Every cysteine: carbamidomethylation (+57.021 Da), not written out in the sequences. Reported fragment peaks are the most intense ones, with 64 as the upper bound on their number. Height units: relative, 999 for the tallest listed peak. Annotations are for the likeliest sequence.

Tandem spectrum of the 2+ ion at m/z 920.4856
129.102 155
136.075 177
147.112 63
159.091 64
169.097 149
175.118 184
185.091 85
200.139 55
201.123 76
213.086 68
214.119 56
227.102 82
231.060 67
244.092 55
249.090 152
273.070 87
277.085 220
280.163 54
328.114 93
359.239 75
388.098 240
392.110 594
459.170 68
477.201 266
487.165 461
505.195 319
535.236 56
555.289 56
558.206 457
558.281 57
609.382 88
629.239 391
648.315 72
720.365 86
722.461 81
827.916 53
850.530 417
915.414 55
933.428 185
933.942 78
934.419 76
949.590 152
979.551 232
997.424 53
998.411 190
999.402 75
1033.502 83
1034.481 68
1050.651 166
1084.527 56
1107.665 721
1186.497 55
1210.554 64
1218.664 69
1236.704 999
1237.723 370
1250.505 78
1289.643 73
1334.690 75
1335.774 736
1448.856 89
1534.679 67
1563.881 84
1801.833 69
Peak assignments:
mz,ion
175.118,y1 +R
359.239,y3 +LA
609.382,y5 +HI
722.461,y6 +L
850.530,y8 +GA
949.590,y9 +V
1107.665,y11 +GT
1236.704,y12 +E
1335.774,y13 +V
1448.856,y14 +I
1563.881,y15 +D
277.085,b2 +M(+15.99)E
392.110,b3 +D
505.195,b4 +I
213.086,b2-64
328.114,b3-64
249.090,a2
477.201,a4
201.123,int TV
Proposed peptides:
#1 M(+15.99)EDIVEGTVGALHILAR [firm, 99%]
Mass error: +0.3 ppm; Explained intensity: 50%; Bonds covered: 11 of 16; Taxon: Mytilus edulis; Measured neutral mass: 1838.957 Da

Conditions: Organism of origin: Mytilus edulis. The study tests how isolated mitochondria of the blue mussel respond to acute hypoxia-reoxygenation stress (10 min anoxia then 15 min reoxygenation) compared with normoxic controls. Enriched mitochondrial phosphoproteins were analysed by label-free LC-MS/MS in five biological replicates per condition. Conditions of this sample: material: digestive gland mitochondria; extract: phosphoprotein enrichment; treatment: hypoxia-reoxygenation (10 min anoxia, 15 min reoxygenation). Enzyme: trypsin. The experiment used Q Exactive as its mass spectrometer.